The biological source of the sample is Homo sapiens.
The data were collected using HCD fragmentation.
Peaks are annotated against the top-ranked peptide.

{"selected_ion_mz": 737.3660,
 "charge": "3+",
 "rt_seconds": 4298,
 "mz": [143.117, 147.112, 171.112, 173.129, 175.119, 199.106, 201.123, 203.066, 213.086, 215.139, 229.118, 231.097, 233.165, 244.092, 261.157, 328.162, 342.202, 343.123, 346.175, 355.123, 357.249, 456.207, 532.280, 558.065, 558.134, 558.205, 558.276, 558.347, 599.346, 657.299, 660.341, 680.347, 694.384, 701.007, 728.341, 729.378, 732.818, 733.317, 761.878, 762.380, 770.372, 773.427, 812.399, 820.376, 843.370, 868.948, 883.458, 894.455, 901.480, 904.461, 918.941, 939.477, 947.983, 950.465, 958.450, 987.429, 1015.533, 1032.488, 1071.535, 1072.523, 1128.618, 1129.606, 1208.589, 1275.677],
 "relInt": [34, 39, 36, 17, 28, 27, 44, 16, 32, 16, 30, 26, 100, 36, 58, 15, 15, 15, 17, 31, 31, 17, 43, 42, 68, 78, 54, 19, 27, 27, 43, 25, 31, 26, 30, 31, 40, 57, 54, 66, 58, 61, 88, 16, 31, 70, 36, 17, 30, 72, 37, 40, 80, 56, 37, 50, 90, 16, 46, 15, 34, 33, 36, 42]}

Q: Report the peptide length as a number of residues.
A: 21 residues in total.

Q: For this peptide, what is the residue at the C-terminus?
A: Lysine, written K.

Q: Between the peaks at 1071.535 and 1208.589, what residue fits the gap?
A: Measured gap 137.054 versus residue mass 137.059: a match to histidine (H).

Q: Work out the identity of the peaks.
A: 147.112 [y1], 203.066 [b2], 357.249 [y3], 456.207 [b5-H2O], 599.346 [y5], 761.878 [y14(2+)], 762.380 [y14(2+) 13C], 812.399 [y15(2+)], 868.948 [y16(2+)], 904.461 [y17(2+)], 939.477 [y18-NH3(2+)], 947.983 [y18(2+)], 958.450 [y8], 1032.488 [b20(2+)], 1071.535 [y9], 1208.589 [y10]

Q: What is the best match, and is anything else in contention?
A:
1. SDISALTGGTVHLDEDQNPIK 99%

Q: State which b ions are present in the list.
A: b2 and b20.

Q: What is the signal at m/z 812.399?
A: m/z 812.399, ion y15(2+), the last 15 residues (TGGTVHLDEDQNPIK), charge 2+.

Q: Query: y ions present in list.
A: y1, y3, y5, y8, y9, y10, y14, y15, y16, y17 and y18.